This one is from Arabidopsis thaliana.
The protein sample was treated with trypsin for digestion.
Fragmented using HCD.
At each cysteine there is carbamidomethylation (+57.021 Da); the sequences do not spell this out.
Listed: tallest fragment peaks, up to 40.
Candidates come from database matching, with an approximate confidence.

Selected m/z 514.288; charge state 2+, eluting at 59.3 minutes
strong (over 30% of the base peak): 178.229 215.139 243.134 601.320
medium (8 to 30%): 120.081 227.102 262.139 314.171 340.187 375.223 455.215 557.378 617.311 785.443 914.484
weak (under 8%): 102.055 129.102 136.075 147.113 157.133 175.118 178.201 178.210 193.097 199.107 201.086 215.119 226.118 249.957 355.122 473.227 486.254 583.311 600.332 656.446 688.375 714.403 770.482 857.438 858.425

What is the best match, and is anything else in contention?
  IEAIPQ[+0.9840]IDK, high, 95%

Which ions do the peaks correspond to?
147.113 y1 | 262.139 y2 | 375.223 y3 | 601.320 y5 | 714.403 y6 | 785.443 y7 | 914.484 y8 | 243.134 b2 | 314.171 b3 | 129.102 y1-H2O | 486.254 y4-H2O | 583.311 y5-H2O | 215.139 a2 | 199.107 internal-PQ[+0.9840]-CO | 201.086 internal-EA | 227.102 internal-PQ[+0.9840] | 340.187 internal-IPQ[+0.9840] | 455.215 internal-PQ[+0.9840]ID | 102.055 imm(E)

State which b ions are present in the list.
b2 and b3.